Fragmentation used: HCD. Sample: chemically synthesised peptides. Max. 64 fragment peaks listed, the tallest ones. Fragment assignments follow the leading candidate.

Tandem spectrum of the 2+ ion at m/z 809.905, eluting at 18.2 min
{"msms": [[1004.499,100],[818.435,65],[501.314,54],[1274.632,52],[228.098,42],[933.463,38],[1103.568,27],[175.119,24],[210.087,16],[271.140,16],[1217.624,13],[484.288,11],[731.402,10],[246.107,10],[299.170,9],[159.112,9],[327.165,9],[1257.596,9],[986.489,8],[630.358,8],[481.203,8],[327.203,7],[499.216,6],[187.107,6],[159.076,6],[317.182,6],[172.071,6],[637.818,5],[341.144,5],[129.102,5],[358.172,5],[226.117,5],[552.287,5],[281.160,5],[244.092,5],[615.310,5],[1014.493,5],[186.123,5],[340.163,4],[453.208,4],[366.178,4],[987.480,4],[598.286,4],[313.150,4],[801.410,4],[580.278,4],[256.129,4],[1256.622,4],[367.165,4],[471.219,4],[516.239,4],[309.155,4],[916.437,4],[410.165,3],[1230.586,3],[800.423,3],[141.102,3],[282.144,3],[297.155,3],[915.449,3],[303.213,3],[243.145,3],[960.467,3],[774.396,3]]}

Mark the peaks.
b_2 at 159.076, SV-CO internal at 159.112, GN internal at 172.071, y_1 at 175.119, SV internal at 187.107, b_3-H2O at 228.098, b_3 at 246.107, VGN internal at 271.140, y_2 at 303.213, b_4-H2O at 327.165, PTK internal at 327.203, SVGN internal at 358.172, y_4-NH3 at 484.288, b_6-NH3 at 499.216, y_4 at 501.314, b_6 at 516.239, y_10 2+ at 552.287, b_7-NH3 at 598.286, b_7 at 615.310, y_5 at 630.358, y_12 2+ at 637.818, y_6 at 731.402, y_7-H2O at 800.423, y_7-NH3 at 801.410, y_7 at 818.435, y_8-H2O at 915.449, y_8-NH3 at 916.437, y_8 at 933.463, y_9-H2O at 986.489, y_9-NH3 at 987.480, y_9 at 1004.499, y_10 at 1103.568, y_12-H2O at 1256.622, y_12-NH3 at 1257.596, y_12 at 1274.632

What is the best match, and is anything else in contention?
ASSVGNVADSTEPTKR, 0.99

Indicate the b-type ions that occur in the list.
b2, b3, b6 and b7.

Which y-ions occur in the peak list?
y1, y2, y4, y5, y6, y7, y8, y9, y10 and y12.

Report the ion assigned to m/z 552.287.
The m/z 552.287 peak is y_10 2+, meaning the last 10 residues (VADSTEPTKR), charge 2+.